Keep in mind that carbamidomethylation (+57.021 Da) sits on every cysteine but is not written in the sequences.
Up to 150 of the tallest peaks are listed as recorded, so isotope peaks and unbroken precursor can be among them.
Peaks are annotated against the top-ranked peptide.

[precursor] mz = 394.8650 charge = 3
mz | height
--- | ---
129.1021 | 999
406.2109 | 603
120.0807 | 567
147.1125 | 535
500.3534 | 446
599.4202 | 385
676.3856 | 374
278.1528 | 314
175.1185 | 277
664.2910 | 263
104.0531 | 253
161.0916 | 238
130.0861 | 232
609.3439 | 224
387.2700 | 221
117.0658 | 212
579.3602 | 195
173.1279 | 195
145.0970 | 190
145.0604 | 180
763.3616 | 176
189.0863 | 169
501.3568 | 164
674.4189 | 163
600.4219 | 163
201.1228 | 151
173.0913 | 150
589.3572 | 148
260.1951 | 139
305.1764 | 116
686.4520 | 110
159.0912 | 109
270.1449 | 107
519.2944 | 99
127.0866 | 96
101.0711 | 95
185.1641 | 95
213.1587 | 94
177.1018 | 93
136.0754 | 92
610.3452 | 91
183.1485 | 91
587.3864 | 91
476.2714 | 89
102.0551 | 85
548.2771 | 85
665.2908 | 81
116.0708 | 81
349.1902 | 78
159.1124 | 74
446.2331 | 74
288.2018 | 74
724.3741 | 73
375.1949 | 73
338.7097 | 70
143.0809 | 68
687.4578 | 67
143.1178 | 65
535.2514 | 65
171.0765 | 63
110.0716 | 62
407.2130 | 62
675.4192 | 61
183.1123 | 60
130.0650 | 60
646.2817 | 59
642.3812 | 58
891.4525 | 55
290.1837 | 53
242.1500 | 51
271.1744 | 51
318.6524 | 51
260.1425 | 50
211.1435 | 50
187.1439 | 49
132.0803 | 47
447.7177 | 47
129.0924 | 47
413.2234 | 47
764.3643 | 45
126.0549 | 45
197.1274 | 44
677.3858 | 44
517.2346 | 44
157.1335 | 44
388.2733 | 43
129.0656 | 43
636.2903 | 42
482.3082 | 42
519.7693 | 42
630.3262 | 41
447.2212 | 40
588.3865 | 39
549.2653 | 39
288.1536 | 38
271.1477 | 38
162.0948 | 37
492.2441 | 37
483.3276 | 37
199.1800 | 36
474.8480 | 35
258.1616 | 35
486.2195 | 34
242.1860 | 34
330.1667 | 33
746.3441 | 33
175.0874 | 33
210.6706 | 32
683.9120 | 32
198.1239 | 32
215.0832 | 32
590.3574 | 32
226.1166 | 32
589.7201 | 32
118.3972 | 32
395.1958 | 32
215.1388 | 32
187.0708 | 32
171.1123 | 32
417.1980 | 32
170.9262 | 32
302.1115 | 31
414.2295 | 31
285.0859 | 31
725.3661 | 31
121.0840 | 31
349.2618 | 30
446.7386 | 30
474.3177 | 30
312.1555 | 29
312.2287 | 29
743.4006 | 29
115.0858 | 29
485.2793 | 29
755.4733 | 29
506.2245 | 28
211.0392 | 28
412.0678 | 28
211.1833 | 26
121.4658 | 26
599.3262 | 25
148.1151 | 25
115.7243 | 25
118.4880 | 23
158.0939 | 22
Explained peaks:
- 129.10: y1-H2O+
- 406.21: y4+
- 120.08: imm F
- 147.11: y1+
- 278.15: y2+
- 664.29: b6+
- 104.05: imm M
- 130.09: y1-NH3+
- 117.07: a2+
- 145.06: b2+
- 763.36: y7+
- 519.29: y5+
- 102.06: imm E
- 548.28: y10++
- 665.29: b6+ M+1
- 349.19: y3+
- 446.23: y8++
- 535.25: b5+
- 407.21: y4+ M+1
- 646.28: b6-H2O+
- 891.45: y8+
- 242.15: int. LGA
- 260.14: y2-H2O+
- 764.36: y7+ M+1
- 517.23: b5-H2O+
- 519.77: y9++
- 630.33: y6-H2O+
- 746.34: y7-NH3+
- 121.08: imm F M+1
- 446.74: y8++ M+1
- 148.12: y1+ M+1
Likeliest peptide: SGFKDELGAMK
ID confidence: firm
Other contenders: none close
Modified residues: none | Formula: C51H83N13O17S | Error: -1.6 ppm | Matched intensity: 38% | Backbone bonds with an ion: 10 of 10 | Neutral mass: 1181.573 Da

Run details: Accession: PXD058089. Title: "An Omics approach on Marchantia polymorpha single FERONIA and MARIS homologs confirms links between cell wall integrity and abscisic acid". The biological source of the sample is Marchantia polymorpha. Recorded for this sample: run type: fraction series; material: thallus with rhizoids; pooled conditions: Tak-1, Tak-2, Mpfer-1, Mpmri-1; extract: strong cation exchange fractionation; fraction: SCX fraction 8. The enzyme used for digestion was trypsin. Instrument: Q Exactive Plus (fragmentation by HCD).